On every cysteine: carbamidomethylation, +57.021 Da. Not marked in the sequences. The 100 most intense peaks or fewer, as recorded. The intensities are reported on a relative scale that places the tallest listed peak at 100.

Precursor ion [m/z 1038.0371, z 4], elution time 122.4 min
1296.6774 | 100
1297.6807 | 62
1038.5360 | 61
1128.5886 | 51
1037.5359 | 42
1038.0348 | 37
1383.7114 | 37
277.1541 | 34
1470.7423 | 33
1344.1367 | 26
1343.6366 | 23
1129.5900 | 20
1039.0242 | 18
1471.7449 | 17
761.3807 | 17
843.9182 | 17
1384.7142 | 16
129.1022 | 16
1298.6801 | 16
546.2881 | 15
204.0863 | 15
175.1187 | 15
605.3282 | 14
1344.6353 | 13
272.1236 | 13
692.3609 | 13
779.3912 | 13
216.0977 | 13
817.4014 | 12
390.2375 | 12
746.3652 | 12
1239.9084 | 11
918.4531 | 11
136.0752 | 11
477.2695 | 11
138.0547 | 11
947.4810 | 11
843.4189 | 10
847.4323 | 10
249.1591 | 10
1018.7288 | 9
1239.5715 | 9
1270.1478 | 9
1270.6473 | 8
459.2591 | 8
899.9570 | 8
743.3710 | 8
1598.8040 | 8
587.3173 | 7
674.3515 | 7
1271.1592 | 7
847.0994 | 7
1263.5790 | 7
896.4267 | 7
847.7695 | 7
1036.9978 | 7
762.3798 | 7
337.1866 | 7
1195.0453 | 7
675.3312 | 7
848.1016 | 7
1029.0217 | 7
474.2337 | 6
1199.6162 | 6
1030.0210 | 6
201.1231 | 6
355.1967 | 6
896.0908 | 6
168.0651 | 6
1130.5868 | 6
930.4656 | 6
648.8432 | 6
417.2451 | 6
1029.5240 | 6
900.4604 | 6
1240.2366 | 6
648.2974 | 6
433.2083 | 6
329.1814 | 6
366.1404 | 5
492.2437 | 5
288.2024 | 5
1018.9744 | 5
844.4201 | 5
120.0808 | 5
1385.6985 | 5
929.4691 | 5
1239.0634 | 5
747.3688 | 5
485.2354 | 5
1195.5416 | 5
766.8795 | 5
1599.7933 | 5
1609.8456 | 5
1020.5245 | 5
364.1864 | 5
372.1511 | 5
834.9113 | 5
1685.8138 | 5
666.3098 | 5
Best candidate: [Acetyl]-DEVFGTVKEDVSLHGYKKYLLSQSSPAPLTAAEEELR - probable
Chemical formula: C185H290N46O62 | Precursor error: +5.8 ppm | Intensity explained: 57% | Backbone bonds with an ion: 16 of 36 | Protein: Twinfilin-1 (TWF1, Q12792) | Protein's organism: Homo sapiens | Residues whose order the peaks leave open: D1-K8, E9-L20, P28-T30
Explained peaks: y12 1296.6774, y12 13C 1297.6807, y10 1128.5886, parent++++ 1038.0348, y13 1383.7114, int. YL 277.1541, y14 1470.7423, y10 13C 1129.5900, y14 13C 1471.7449, y16++ 13C 843.9182, y13 13C 1384.7142, y12 13C2 1298.6801, y4 546.2881, y1 175.1187, int. SSP 272.1236, y13++ 692.3609, int. SQ 216.0977, y7 817.4014, int. YLL 390.2375, y6 746.3652, b8 918.4531, imm. Y 136.0752, int. YLLS 477.2695, y16++ 843.4189, int. YL-CO 249.1591, y17++ 899.9570, y15 1598.8040, y5 675.3312, b18-H2O++ 1029.0217, y11 1199.6162, b18-H2O++ 13C2 1030.0210, int. TV 201.1231, y10 13C2 1130.5868, y12++ 648.8432, y3 417.2451, b18-H2O++ 13C 1029.5240, y17++ 13C 900.4604, int. EVFG 433.2083, int. LSQ 329.1814, y2 288.2024, y16++ 13C2 844.4201, imm. F 120.0808, y6 13C 747.3688, y16-NH3++ 834.9113, y16 1685.8138, b12-NH3++ 666.3098

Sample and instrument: Origin (species): Homo sapiens. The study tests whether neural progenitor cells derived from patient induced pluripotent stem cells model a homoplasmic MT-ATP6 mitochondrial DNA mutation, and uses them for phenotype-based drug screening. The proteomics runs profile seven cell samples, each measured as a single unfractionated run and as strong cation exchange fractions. Conditions of this sample: method: strong cation exchange fractionation; extract: strong cation exchange peptide fraction; fraction: SCX fraction 4. The protein sample was treated with trypsin for digestion. Fragmentation = HCD.